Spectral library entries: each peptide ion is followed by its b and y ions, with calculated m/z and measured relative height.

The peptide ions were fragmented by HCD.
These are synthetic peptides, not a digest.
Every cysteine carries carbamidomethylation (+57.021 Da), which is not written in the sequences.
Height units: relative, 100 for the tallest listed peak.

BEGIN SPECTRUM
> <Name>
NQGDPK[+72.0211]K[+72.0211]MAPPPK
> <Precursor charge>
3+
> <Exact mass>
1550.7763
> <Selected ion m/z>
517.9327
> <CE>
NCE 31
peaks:
147.113	70 (y1)
171.113	18 (y3²⁺)
219.639	7 (y4²⁺)
243.109	27 (b2)
244.166	37 (y2)
341.218	61 (y3)
415.157	46 (b4)
420.736	1 (y7²⁺)
438.271	100 (y4)
456.725	17 (b7²⁺)
512.210	4 (b5)
522.245	2 (b8²⁺)
569.320	23 (y9²⁺)
626.834	1 (y10²⁺)
640.349	28 (y6)
703.343	1 (b12²⁺)
712.326	21 (b6)
840.465	14 (y7)
912.442	9 (b7)
1114.520	1 (b9)
END SPECTRUM

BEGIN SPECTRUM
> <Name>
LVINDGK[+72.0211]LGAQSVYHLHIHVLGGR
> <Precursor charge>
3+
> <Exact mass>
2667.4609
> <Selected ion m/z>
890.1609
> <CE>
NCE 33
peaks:
175.119	71 (y1)
213.160	52 (b2)
402.246	18 (y4)
638.373	30 (y6)
651.365	12 (y11²⁺)
744.415	28 (y13²⁺)
888.516	32 (y8)
929.016	67 (y17²⁺)
1001.600	25 (y9)
1029.074	16 (y18²⁺)
1057.584	100 (y19²⁺)
1115.098	12 (y20²⁺)
1138.659	11 (y10)
1172.120	16 (y21²⁺)
1301.723	18 (y11)
END SPECTRUM

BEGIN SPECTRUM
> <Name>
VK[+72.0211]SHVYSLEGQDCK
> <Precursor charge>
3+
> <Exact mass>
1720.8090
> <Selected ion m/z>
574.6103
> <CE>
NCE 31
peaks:
147.113	37 (y1)
262.645	22 (b4²⁺)
275.618	1 (y4²⁺)
300.192	32 (b2)
312.179	35 (b5²⁺)
387.224	11 (b3)
393.711	13 (b6²⁺)
422.170	2 (y3)
437.227	47 (b7²⁺)
524.283	100 (b4)
586.801	1 (b10²⁺)
599.774	1 (y10²⁺)
607.250	6 (y5)
623.351	73 (b5)
650.830	2 (b11²⁺)
708.344	1 (b12²⁺)
786.414	24 (b6)
873.446	50 (b7)
936.409	2 (y8)
986.531	9 (b8)
1115.573	5 (b9)
1172.595	1 (b10)
1300.653	1 (b11)
END SPECTRUM